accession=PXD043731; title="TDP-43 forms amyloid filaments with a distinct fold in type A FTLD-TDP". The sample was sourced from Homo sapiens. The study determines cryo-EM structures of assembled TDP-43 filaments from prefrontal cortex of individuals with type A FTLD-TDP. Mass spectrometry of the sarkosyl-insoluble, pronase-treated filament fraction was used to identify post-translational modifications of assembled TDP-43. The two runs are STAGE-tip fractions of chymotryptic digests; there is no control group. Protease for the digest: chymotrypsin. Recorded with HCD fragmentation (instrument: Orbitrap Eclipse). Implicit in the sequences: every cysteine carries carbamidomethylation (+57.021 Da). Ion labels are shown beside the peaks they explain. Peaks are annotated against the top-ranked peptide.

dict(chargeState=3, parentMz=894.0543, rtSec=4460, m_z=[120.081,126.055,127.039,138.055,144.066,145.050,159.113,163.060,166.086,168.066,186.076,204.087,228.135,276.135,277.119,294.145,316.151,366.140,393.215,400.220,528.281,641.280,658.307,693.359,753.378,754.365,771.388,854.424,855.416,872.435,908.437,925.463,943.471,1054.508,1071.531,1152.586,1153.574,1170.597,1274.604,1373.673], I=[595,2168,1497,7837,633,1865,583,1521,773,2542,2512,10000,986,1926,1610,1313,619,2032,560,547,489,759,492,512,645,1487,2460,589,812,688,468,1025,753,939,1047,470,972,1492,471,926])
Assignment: unknown